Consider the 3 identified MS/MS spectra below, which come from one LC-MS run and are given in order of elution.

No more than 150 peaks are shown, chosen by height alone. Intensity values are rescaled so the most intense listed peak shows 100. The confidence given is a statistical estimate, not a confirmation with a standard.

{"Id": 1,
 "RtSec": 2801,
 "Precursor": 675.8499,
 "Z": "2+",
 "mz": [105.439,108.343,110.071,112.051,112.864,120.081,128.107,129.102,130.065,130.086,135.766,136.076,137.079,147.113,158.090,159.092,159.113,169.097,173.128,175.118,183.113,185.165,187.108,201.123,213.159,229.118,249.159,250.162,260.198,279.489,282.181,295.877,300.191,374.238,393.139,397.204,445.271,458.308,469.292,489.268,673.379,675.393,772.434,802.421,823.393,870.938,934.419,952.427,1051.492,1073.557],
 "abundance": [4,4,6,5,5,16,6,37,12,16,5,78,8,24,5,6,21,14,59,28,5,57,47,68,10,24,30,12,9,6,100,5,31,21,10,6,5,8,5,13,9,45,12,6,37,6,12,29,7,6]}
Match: VSIVEGNYDNIK (confidence 0.99)
Fragment matches:
y1-H2O+ 129.102
y1-NH3+ 130.086
Y immonium 136.076
Y immonium 13C 137.079
y1+ 147.113
a2+ 159.113
b2-H2O+ 169.097
internal SI-CO 173.128
internal SI-H2O 183.113
internal IV-CO 185.165
b2+ 187.108
internal SI 201.123
internal IV 213.159
internal VE 229.118
y2+ 260.198
b3-H2O+ 282.181
b3+ 300.191
y3+ 374.238
internal NYD 393.139
y4+ 489.268
y7+ 823.393
y8-H2O+ 934.419
y8+ 952.427
y9+ 1051.492

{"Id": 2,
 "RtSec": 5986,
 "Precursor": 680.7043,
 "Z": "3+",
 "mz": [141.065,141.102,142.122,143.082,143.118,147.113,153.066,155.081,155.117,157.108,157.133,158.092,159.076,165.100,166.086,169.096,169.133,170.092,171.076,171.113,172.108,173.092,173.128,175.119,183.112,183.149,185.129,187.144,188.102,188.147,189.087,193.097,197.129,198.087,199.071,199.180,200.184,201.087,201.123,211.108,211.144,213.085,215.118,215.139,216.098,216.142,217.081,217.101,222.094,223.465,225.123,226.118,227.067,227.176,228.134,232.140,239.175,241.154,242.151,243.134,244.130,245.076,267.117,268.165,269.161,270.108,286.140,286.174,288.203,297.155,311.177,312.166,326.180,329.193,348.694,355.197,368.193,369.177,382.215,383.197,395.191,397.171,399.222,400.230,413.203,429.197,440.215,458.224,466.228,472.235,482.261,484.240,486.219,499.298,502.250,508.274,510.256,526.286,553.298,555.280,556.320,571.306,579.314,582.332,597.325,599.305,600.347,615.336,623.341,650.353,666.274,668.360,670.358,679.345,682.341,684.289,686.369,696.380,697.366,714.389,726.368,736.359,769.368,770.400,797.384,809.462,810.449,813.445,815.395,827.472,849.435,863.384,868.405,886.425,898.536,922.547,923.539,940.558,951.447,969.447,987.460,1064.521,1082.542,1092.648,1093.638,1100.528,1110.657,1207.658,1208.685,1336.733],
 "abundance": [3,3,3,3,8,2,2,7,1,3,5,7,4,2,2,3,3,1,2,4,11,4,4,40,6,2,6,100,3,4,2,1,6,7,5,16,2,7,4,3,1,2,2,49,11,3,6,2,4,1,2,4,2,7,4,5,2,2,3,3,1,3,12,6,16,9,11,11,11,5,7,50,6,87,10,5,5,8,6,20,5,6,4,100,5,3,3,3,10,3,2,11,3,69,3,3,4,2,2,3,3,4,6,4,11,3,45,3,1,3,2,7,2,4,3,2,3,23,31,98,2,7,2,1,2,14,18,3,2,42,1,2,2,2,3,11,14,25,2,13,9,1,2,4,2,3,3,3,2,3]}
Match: TLASELAEDGILINTVAPGR (confidence 0.99)
Fragment matches:
internal AS-H2O 141.065
internal AP-CO 141.102
internal GI-CO 143.118
internal PG 155.081
y1-H2O+ 157.108
internal LA-CO 157.133
y1-NH3+ 158.092
internal AS 159.076
y3++ 165.100
internal AP 169.096
internal GI 171.113
internal AE-CO 173.092
internal TV-CO 173.128
y1+ 175.119
internal TV-H2O 183.112
internal LA 185.129
a2+ 187.144
internal NT-CO 188.102
a2+ 13C 188.147
internal SE-CO 189.087
b2-H2O+ 197.129
internal NT-H2O 198.087
internal SE-H2O 199.071
internal IL-CO 199.180
internal IL-CO 13C 200.184
internal AE 201.087
internal TV 201.123
b2+ 215.139
internal NT 216.098
b2+ 13C 216.142
internal SE 217.081
internal NT 13C 217.101
internal EL-H2O 225.123
internal APG 226.118
internal ED-H2O 227.067
internal IL 227.176
internal IN 228.134
y2+ 232.140
internal EL 243.134
internal ED 245.076
b3-H2O+ 268.165
internal DGI 286.140
b3+ 286.174
y3-NH3+ 312.166
y3+ 329.193
y7-H2O++ 348.694
b4-H2O+ 355.197
internal DGIL 399.222
y4+ 400.230
internal LAED 429.197
b5-H2O+ 484.240
y5+ 499.298
b5+ 502.250
y6-H2O+ 582.332
b6-H2O+ 597.325
y6+ 600.347
b6+ 615.336
b7-H2O+ 668.360
b7+ 686.369
y7-H2O+ 696.380
y7-NH3+ 697.366
y7+ 714.389
y8-H2O+ 809.462
y8-NH3+ 810.449
y8+ 827.472
y9-H2O+ 922.547
y9-NH3+ 923.539
y9+ 940.558
b10-H2O+ 969.447
b10+ 987.460
b11-H2O+ 1082.542
y11-H2O+ 1092.648
y11+ 1110.657
y13-H2O+ 1336.733

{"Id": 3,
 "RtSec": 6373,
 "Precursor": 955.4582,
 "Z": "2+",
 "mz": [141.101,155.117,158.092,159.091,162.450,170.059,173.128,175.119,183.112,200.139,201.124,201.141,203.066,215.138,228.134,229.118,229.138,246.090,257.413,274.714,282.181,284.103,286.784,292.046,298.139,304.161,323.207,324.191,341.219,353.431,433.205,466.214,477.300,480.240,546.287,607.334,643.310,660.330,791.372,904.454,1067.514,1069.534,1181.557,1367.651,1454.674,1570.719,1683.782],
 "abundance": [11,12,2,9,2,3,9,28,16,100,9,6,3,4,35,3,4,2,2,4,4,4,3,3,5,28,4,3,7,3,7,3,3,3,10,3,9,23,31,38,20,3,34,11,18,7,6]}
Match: NILDSWNYLMNLEER (confidence 0.99)
Fragment matches:
y1-NH3+ 158.092
W immonium 159.091
y1+ 175.119
a2+ 200.139
internal LD-CO 201.124
a2+ 13C 201.141
internal DS 203.066
b2+ 228.134
internal LD 229.118
b2+ 13C 229.138
internal MN 246.090
y2+ 304.161
b3-H2O+ 323.207
b3-NH3+ 324.191
b3+ 341.219
y3+ 433.205
y4+ 546.287
y5-NH3+ 643.310
y5+ 660.330
y6+ 791.372
y7+ 904.454
y8+ 1067.514
y9+ 1181.557
y10+ 1367.651
y11+ 1454.674

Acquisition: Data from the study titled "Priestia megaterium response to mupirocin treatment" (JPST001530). This sample is of Priestia megaterium NBRC 15308 = ATCC 14581 origin. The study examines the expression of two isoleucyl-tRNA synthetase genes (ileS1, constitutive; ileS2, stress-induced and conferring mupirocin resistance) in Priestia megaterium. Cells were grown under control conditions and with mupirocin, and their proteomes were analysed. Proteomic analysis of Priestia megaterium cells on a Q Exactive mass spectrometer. Experimental condition: strain: NBRC 15308 (ATCC 14581). Peptides were produced with trypsin as the protease. Data acquired on Q Exactive.